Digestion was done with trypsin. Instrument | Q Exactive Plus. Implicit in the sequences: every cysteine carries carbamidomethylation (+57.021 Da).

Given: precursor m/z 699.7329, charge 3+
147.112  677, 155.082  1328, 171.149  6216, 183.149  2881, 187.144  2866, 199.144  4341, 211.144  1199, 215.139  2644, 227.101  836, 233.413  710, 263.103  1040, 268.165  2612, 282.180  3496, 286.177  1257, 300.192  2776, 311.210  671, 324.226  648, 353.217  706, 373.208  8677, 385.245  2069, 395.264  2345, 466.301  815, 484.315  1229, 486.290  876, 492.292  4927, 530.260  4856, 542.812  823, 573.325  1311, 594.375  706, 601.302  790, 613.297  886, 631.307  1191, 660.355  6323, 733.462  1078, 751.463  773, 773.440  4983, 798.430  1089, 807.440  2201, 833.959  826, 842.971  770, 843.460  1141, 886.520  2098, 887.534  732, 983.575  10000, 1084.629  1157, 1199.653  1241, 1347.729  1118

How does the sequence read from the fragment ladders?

With a charge of 3+, the precursor at m/z 699.7329 amounts to 2096.177 Da as a neutral molecule.

The y ions, taken from the C-terminus, build up from water plus a proton (19.018):
y1 147.112: +128.094 = K
y3 373.208: +226.096 = perhaps E + P (order unknown)
y4 486.290: +113.082 = L/I
y5 573.325: +87.035 = S
y6 660.355: +87.030 = S
y7 773.440: +113.085 = L/I
y8 886.520: +113.080 = L/I
y9 983.575: +97.055 = P
y10 1084.629: +101.054 = T
y11 1199.653: +115.024 = D
The last y ion falls 897.53 short of MH+, which corresponds to a gap (residues unknown)

b-ion series, N-terminus onward, starting at 1.007 (a proton):
b2 199.144: +198.137 = possibly V + V
b3 300.192: +101.048 = T
b5 484.315: +184.123 = perhaps A + L/I (order unknown)
b(n) 751.463: +267.148 = a gap (residues unknown)

Joining the ladders at b 751.463 and y 1199.653: 147.08 = F

Combined: <198.137>T<184.123><267.148>FDTPLLSSL<226.096>K. These steps give only the mass of each gap. Each L may be isoleucine.

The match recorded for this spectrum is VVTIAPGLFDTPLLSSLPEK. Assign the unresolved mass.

198.137 Da is VV, whose residues add up to 198.137.
184.123 Da is IA, whose residues add up to 184.121.
267.148 Da is PGL, whose residues add up to 267.158.
226.096 Da is PE, whose residues add up to 226.095.
Its calculated mass is 2096.177 Da, and the precursor gives 2096.177.

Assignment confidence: 99%
What each peak is: 983.575 y9, 373.208 y3, 660.355 y6, 171.149 a2, 773.440 y7, 492.292 y9++, 530.260 internal-PGLFD, 199.144 b2, 282.180 b3-H2O, 183.149 internal-PL-CO, 187.144 internal-TI-CO, 300.192 b3, 215.139 internal-TI, 268.165 internal-PGL, 395.264 b4-H2O, 807.440 y15++, 886.520 y8, 385.245 internal-VTIA, 155.082 internal-PG, 573.325 y5, 286.177 internal-TIA, 1199.653 y11, 484.315 b5, 211.144 internal-PL, 631.307 internal-PGLFDT, 1084.629 y10, 798.430 y15-H2O++, 733.462 b8-H2O, 263.103 internal-FD, 486.290 y4, 227.101 internal-PE, 833.959 y16-H2O++, 542.812 y10++, 466.301 b5-H2O, 751.463 b8, 842.971 y16++, 147.112 y1, 324.226 internal-PLL